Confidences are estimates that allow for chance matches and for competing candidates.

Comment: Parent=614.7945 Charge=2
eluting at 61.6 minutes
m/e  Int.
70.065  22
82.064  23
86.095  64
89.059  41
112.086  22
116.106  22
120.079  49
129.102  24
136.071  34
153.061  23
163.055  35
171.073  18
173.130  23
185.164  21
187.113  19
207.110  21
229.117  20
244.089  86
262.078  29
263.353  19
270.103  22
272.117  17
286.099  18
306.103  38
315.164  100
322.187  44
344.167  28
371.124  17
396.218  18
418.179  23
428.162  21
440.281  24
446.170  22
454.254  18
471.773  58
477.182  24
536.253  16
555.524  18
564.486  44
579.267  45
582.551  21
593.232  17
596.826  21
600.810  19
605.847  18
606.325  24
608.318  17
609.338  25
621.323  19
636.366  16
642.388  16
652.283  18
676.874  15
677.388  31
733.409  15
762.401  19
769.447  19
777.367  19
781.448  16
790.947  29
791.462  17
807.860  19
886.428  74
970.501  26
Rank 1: AGDVCFSQVFR (prob. 95%)
Molecular formula: C54H81N15O16S; Error: +3.1 ppm; Intensity explained: 27%; Bond coverage: 6 of 10; Measured neutral mass: 1227.574 Da; Residues whose order the peaks leave open: G2-D3, S7-V9, F10-R11
Fragment ions: imm R-17 (112.086); imm F (120.079); b3 (244.089); SQV internal (315.164); y2 (322.187); b5-18 (428.162); b5 (446.170); y10(2+) (579.267); b6 (593.232); y7 (886.428)

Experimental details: The sample material stems from Morus alba. Recorded for this sample: material: suspension culture cells; extract: total protein, phenol extraction, tryptic digest. Proteins were cut into peptides with trypsin. Data were collected with CID fragmentation on 6550 iFunnel Q-TOF LC/MS.